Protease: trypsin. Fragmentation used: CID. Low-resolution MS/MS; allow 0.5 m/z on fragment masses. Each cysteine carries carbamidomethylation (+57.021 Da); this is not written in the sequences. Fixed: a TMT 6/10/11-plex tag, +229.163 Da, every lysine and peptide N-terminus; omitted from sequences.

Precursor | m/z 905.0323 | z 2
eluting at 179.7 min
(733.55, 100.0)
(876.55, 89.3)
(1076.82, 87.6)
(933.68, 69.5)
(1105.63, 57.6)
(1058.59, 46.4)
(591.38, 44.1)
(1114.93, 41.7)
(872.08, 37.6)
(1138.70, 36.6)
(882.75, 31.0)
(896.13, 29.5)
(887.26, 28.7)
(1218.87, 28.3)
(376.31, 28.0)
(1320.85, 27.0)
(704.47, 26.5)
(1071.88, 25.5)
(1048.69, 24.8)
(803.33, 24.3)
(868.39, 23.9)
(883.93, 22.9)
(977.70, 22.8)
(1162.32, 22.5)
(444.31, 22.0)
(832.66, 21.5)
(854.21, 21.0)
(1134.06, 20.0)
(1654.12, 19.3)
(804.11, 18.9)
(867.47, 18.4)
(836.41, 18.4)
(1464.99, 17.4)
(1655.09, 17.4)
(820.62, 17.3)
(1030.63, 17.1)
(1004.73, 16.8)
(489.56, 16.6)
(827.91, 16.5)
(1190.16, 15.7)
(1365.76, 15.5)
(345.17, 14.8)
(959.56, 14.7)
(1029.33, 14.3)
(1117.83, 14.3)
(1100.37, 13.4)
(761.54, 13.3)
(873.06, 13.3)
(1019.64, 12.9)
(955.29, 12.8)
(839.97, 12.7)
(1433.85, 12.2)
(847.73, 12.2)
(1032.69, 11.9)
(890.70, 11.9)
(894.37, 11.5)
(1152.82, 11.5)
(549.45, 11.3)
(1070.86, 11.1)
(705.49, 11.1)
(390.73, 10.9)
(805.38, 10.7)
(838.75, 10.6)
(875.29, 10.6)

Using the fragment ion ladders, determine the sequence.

Since the precursor at m/z 905.0323 has charge 2+, its neutral mass is 1808.050 Da.

y series | from C-terminus | start H2O + H+ (19.018):
y1 376.31: +357.29 = K(+229.16)
y2 489.56: +113.25 = L/I
y4 733.55: +243.99 = a gap, perhaps D + E, or F + P, or L/I + M, or M(+15.99) + P
y5 832.66: +99.11 = V
y6 933.68: +101.02 = T
y7 1048.69: +115.01 = D
y8 1105.63: +56.94 = G
y9 1218.87: +113.24 = L/I
y10 1365.76: +146.89 = F
y11 1464.99: +99.23 = V
Step from the final y ion to the whole peptide (MH+): 344.07 = D with the terminal +229.16

b ions, from the N-terminus, starting at a proton (1.007):
b1 345.17: +344.16 = D with the terminal +229.16
b2 444.31: +99.14 = V
b3 591.38: +147.07 = F
b4 704.47: +113.09 = L/I
b5 761.54: +57.07 = G
b6 876.55: +115.01 = D
b7 977.70: +101.15 = T
b8 1076.82: +99.12 = V
b10 1320.85: +244.03 = a gap, perhaps D + E, or F + P, or L/I + M, or M(+15.99) + P
b11 1433.85: +113.00 = L/I
Whole peptide (MH+, less water) minus the last b ion: 357.20 = K(+229.16)

Sequence with mass gaps: DVFLGDTV(244.03 Da)LK. I and L are not distinguished.

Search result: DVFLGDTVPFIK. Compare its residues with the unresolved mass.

Gap 244.03 -> PF (244.121)
Peptide mass: 1808.049 Da (calculated).

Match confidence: almost certain
Fragment ions: 345.17 b1; 376.31 y1; 444.31 b2; 489.56 y2; 591.38 b3; 704.47 b4; 705.49 b4 isotope; 733.55 y4; 761.54 b5; 832.66 y5; 876.55 b6; 896.13 p-H2O++; 933.68 y6; 959.56 b7-H2O; 977.70 b7; 1030.63 y7-H2O; 1048.69 y7; 1058.59 b8-H2O; 1076.82 b8; 1105.63 y8; 1218.87 y9; 1320.85 b10; 1365.76 y10; 1433.85 b11; 1464.99 y11